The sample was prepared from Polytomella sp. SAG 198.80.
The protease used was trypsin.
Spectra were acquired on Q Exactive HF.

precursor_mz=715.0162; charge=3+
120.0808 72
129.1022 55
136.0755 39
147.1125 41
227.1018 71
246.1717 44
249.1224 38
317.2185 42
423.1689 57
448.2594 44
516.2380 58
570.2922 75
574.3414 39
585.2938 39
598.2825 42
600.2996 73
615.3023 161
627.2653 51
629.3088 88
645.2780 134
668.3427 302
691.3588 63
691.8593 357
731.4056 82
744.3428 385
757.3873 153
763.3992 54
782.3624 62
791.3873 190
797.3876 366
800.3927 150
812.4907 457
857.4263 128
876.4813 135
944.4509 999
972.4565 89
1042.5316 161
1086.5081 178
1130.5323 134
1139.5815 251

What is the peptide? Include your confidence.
{"SGKQDEVLDNIFEGYMAVK": "99%"}

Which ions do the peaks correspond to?
Imm-F 120.08; y1-H2O+ 129.10; Imm-Y 136.08; y1+ 147.11; y3+ 317.22; internal GYMA 423.17; y4+ 448.26; b5+ 516.24; b11++ 600.30; b6-H2O+ 627.27; b6+ 645.28; y6+ 668.34; b7+ 744.34; y7+ 797.39; b8+ 857.43; y8+ 944.45; b9+ 972.46; b10+ 1086.51

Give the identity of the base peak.
m/z 944.4509 is y8+: the last 8 residues (FEGYMAVK), charge 1+.

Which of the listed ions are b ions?
b5, b6, b7, b8, b9, b10 and b11.

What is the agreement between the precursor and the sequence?
Compared with the calculated m/z (715.0174), the error amounts to -1.7 ppm.

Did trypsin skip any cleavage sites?
The peptide has 1, after K3.